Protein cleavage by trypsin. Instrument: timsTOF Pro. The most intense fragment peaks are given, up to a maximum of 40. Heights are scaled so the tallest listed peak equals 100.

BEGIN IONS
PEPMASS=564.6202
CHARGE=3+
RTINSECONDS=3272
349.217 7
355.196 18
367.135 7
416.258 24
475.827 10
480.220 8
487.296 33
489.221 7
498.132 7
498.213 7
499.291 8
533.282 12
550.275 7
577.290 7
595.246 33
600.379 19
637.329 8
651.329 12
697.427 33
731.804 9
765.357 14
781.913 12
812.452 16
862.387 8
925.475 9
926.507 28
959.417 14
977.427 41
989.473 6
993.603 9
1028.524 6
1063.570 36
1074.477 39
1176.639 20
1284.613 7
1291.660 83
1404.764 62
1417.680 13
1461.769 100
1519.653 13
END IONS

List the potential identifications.
ETGIDLHNDPLALQR, 0.99

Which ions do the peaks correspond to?
y6(2+) = 349.217, internal-HND = 367.135, y3 = 416.258, internal-DLHN = 480.220, y4 = 487.296, b9-18(2+) = 489.221, b5-18 = 498.213, y5 = 600.379, y11-18(2+) = 637.329, y6 = 697.427, y14(2+) = 781.913, y7 = 812.452, b8-18 = 862.387, y8 = 926.507, b9-18 = 977.427, y9 = 1063.570, b10-18 = 1074.477, y10 = 1176.639, y11 = 1291.660, y12 = 1404.764, y13 = 1461.769

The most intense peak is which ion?
Peak m/z 1461.769 -> y13: the last 13 residues (GIDLHNDPLALQR), charge 1+.